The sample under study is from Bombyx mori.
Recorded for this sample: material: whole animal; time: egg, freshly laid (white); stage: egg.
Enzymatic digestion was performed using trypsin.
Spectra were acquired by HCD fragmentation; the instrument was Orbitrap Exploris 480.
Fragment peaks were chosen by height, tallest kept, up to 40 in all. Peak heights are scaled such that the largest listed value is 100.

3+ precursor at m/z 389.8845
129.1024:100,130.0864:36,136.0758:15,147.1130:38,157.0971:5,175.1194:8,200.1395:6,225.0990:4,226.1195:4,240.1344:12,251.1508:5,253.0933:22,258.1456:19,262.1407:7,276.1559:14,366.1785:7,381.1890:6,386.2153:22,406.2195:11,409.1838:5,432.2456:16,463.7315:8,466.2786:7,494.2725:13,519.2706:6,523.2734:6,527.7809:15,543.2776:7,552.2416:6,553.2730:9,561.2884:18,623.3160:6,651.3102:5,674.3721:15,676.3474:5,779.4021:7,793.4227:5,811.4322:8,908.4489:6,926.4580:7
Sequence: LKDHLEGVEK
Certainty: confident, 99%
Modified residues: none | Calculated monoisotopic mass: 1166.6295 Da | Error: +1.8 ppm | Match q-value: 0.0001 | From protein: Stathmin (692907, A0A8R2C7C4) | Observed mass: 1166.632 Da
Fragment assignments:
129.1024:100 "y1-H2O",130.0864:36 "y1-NH3",136.0758:15 "unassigned",147.1130:38 "y1",157.0971:5 "internal GV",175.1194:8 "unassigned",200.1395:6 "unassigned",225.0990:4 "internal DH-CO",226.1195:4 "unassigned",240.1344:12 "unassigned",251.1508:5 "internal HL",253.0933:22 "internal DH",258.1456:19 "y2-H2O",262.1407:7 "unassigned",276.1559:14 "y2",366.1785:7 "internal DHL",381.1890:6 "internal KDH",386.2153:22 "unassigned",406.2195:11 "y7++",409.1838:5 "unassigned",432.2456:16 "y4",463.7315:8 "y8++",466.2786:7 "a4",494.2725:13 "b4",519.2706:6 "y9-NH3++",523.2734:6 "unassigned",527.7809:15 "y9++",543.2776:7 "y5-H2O",552.2416:6 "unassigned",553.2730:9 "unassigned",561.2884:18 "y5",623.3160:6 "unassigned",651.3102:5 "unassigned",674.3721:15 "y6",676.3474:5 "unassigned",779.4021:7 "unassigned",793.4227:5 "b7",811.4322:8 "y7",908.4489:6 "y8-H2O",926.4580:7 "y8"